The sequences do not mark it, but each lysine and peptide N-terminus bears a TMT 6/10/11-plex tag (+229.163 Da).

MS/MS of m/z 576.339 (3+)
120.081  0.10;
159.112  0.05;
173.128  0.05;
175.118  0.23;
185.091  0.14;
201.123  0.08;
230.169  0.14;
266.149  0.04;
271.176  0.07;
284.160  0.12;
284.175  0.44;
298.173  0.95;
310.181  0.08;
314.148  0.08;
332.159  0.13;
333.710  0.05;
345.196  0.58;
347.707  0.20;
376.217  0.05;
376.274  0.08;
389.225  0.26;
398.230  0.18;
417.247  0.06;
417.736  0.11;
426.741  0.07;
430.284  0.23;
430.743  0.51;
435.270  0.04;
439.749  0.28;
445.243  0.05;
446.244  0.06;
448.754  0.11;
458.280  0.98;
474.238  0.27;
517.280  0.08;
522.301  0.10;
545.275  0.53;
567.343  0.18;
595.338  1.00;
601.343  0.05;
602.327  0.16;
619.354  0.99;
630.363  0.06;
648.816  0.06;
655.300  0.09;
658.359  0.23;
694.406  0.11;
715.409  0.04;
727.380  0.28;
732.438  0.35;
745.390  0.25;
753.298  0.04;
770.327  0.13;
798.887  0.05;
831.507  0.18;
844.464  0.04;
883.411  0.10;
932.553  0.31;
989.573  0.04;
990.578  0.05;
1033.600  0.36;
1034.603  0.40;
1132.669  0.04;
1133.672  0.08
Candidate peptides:
#1 DIHVTTVLPSFLR - 0.99
Formula: C77[13C]4H132N19[15N]O21
Share of listed intensity explained: 70%
Protein: Short-chain dehydrogenase/reductase 3 (Dmel\CG13833, Q9VCS2)
Position in protein: 227-239
Organism: Drosophila melanogaster
Measured neutral mass: 1725.995 Da
Interpreted peaks:
- imm F, 120.081
- int(VT-CO), 173.128
- y1, 175.118
- int(PS), 185.091
- int(VT), 201.123
- cleaved tag, 230.169
- y2-NH3, 271.176
- b3^2+, 298.173
- y5^2+, 310.181
- int(PSF-H2O), 314.148
- int(PSF), 332.159
- b1, 345.196
- b4^2+, 347.707
- b5-H2O^2+, 389.225
- b5^2+, 398.230
- a2, 430.284
- y3, 435.270
- b6-H2O^2+, 439.749
- int(LPSF), 445.243
- b6^2+, 448.754
- b2, 458.280
- y4, 522.301
- a3, 567.343
- b3, 595.338
- y5-H2O, 601.343
- y5-NH3, 602.327
- y5, 619.354
- b4, 694.406
- y6-NH3, 715.409
- y6, 732.438
- y7, 831.507
- y8, 932.553
- y9, 1033.600
- y9 M+1, 1034.603
- y10, 1132.669

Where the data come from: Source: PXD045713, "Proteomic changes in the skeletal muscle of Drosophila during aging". Taxon: Drosophila melanogaster. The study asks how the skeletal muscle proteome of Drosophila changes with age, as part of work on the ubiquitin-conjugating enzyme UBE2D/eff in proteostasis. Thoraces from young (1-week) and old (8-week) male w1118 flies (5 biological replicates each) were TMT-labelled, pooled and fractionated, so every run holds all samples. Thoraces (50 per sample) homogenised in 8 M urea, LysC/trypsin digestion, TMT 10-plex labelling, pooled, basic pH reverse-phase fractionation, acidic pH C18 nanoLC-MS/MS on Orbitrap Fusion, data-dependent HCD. Digestion was done with trypsin. Run on Orbitrap Fusion, fragmented with HCD.